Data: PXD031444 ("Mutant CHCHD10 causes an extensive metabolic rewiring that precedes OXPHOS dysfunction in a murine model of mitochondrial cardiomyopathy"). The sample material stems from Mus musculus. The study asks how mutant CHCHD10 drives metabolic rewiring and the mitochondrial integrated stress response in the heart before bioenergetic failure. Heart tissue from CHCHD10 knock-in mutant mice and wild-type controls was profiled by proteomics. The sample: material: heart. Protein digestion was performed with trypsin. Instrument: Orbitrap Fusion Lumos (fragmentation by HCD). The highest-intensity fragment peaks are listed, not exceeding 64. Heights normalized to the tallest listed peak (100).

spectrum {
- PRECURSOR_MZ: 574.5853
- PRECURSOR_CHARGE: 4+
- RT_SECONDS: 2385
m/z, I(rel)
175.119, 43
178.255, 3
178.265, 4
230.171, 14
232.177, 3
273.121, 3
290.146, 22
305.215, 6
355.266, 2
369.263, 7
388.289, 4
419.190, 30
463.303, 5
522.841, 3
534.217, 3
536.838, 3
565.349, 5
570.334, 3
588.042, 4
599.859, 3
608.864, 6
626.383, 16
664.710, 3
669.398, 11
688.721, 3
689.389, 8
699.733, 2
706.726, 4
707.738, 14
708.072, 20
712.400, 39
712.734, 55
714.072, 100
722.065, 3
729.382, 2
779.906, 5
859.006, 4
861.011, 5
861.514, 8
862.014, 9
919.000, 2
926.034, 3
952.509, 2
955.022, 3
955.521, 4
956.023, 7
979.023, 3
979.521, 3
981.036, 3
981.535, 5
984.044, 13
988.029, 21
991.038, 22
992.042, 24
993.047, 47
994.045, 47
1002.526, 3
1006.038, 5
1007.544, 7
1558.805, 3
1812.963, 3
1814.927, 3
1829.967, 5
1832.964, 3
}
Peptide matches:
  [+304.2071]-K[+304.2071]TSFGSLK[+304.2071]DEDR	0.99
Calculated mass: 2294.3052 Da | Backbone bonds with an ion: 10 of 11 | Precursor neutral mass: 2294.312 Da | Order taken from the database: L7-K8
Fragment annotation:
* 175.119 = y1
* 273.121 = y2-NH3
* 290.146 = y2
* 305.215 = whole tag
* 369.263 = b1^2+
* 419.190 = y3
* 463.303 = b3^2+
* 534.217 = y4
* 536.838 = b4^2+
* 565.349 = b5^2+
* 588.042 = b8^3+
* 599.859 = b6-H2O^2+
* 608.864 = b6^2+
* 626.383 = b9^3+
* 669.398 = b10^3+
* 707.738 = b11^3+
* 708.072 = b11^3+ M+1
* 729.382 = y10^2+
* 779.906 = y11^2+
* 1558.805 = y11